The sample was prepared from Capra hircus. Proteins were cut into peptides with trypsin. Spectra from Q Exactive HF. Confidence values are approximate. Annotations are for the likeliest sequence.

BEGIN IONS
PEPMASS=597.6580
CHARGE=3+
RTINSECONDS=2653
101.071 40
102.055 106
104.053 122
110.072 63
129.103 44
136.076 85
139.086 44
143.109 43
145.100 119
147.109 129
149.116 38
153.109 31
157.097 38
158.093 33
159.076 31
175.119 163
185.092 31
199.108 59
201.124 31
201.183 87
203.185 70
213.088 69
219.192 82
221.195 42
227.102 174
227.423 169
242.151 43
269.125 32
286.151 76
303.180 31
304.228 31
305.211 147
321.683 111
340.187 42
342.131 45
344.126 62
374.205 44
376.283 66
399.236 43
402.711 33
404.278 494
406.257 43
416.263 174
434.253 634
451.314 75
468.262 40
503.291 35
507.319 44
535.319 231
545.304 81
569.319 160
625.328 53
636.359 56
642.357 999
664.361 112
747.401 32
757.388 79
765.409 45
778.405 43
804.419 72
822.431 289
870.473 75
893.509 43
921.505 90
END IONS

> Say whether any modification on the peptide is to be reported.
Yes (an iTRAQ 8-plex tag on the N-terminus).

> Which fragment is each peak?
- 175.119: y1
- 303.180: y2
- 416.263: y3
- 545.304: y4
- 642.357: y5
- 321.683: y5^2
- 757.388: y6
- 870.473: y7
- 404.278: b1
- 535.319: b2
- 664.361: b3
- 765.409: b4
- 822.431: b5
- 921.505: b6
- 158.093: y1-NH3
- 286.151: y2-NH3
- 399.236: y3-NH3
- 625.328: y5-NH3
- 747.401: b4-H2O
- 804.419: b5-H2O
- 376.283: a1
- 507.319: a2
- 636.359: a3
- 893.509: a6
- 129.103: int. GV-CO
- 157.097: int. GV
- 159.076: int. TG
- 185.092: int. DP-CO
- 199.108: int. PE-CO
- 213.088: int. DP
- 227.102: int. PE
- 242.151: int. IQ
- 340.187: int. PEI
- 342.131: int. DPE
- 101.071: Imm-Q
- 102.055: Imm-E
- 104.053: Imm-M
- 305.211: cleaved tag

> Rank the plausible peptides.
(itraq8)-VMETGVIDPEIQR
Confidence in the match: 0.99

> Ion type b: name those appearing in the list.
b1, b2, b3, b4, b5 and b6.

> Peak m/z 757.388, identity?
m/z 757.388, ion y6, the last 6 residues (DPEIQR), charge 1+.

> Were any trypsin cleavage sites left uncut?
The peptide contains none.